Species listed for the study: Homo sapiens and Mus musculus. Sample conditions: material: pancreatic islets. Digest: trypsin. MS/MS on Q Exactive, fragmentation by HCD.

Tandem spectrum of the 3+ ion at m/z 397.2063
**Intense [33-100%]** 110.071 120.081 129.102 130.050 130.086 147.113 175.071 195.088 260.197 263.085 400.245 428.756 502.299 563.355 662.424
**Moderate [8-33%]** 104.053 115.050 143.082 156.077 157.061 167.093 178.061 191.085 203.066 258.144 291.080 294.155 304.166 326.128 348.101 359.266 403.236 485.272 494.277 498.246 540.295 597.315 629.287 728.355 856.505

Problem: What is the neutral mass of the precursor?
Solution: That works out to 1188.597 Da: (m/z − 1.00728) × 3.

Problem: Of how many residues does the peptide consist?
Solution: Residue count: 11.

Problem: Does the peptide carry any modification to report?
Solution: No, there is none to report.

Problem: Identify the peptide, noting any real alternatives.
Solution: DSMGHVGFVIK
Est. probability: 99%

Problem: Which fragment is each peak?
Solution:
* 147.113 = y1+
* 175.071 = a2+
* 120.081 = imm. F
* 130.086 = y1-NH3+
* 129.102 = y1-H2O+
* 428.756 = y8++
* 260.197 = y2+
* 195.088 = internal GH
* 563.355 = y5+
* 110.071 = imm. H
* 662.424 = y6+
* 400.245 = y7++
* 104.053 = imm. M
* 304.166 = internal VGF
* 326.128 = internal MGH
* 203.066 = b2+
* 494.277 = y9++
* 294.155 = internal GHV
* 167.093 = internal GH-CO
* 359.266 = y3+
* 856.505 = y8+
* 403.236 = internal VGFV

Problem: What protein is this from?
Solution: Syntenin-2 (SDCBP2, Q9H190, Homo sapiens), residues 198 to 208.

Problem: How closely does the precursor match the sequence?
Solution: By calculation the m/z is 397.2060, which means an error of +0.8 ppm.

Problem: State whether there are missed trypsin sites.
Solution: None were missed.